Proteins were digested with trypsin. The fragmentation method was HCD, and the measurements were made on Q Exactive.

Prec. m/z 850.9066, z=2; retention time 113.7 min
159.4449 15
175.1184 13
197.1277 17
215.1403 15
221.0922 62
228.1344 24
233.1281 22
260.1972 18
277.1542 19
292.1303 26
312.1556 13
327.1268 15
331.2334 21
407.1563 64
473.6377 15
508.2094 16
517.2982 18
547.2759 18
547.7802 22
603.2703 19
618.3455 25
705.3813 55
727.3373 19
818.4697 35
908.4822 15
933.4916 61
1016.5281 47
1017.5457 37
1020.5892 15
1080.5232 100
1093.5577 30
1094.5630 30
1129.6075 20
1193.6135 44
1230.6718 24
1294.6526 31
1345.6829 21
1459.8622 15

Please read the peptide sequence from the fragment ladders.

Precursor: m/z 850.9066; charge: 2+; neutral mass: 1699.799 Da.

y series, read from the C-terminus, starting from water plus a proton (19.018):
y2 260.1972: +241.1794 = perhaps K + L/I (order unknown)
y3 331.2334: +71.0362 = A
y ion 517.2982: +186.0648 = perhaps W, or A + D, or E + G (order unknown)
y ion 618.3455: +101.0473 = T
y ion 705.3813: +87.0358 = S
y ion 818.4697: +113.0884 = L/I
y ion 933.4916: +115.0219 = D
y ion 1080.5232: +147.0316 = M(+15.99)
y ion 1193.6135: +113.0903 = L/I
y ion 1294.6526: +101.0391 = T
Mass difference, last y ion to MH+: 406.15 = residues not identified by this step

b series from the N-terminal end, starting value H+ (1.007):
b2 221.0922: +220.0849 = perhaps G + Y (order unknown)
b3 292.1303: +71.0381 = A
b4 407.1563: +115.0260 = D
b5 508.2094: +101.0531 = T

Sequence with mass gaps: [220.0849]ADTLM[Oxidation]DLST[186.0648]A[241.1794]. L stands for leucine or isoleucine, which have the same mass.

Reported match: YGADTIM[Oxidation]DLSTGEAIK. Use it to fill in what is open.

Gap 220.0849 -> YG (220.085)
Gap 186.0648 -> GE (186.064)
Gap 241.1794 -> IK (241.179)
Calculated mass 1699.797 Da; observed 1699.799 Da.

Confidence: confident, 99%
Peak annotations:
y2 +IK 260.1972
y3 +A 331.2334
y5 +GE 517.2982
y6 +T 618.3455
y7 +S 705.3813
y8 +L 818.4697
y9 +D 933.4916
y10 +M[Oxidation] 1080.5232
y11 +I 1193.6135
y12 +T 1294.6526
b2 +YG 221.0922
b3 +A 292.1303
b4 +D 407.1563
b5 +T 508.2094
y10-CH4SO 1016.5281
y11-CH4SO 1129.6075
y13-CH4SO 1345.6829
b6-H2O 603.2703
internal TI-H2O 197.1277
internal TI 215.1403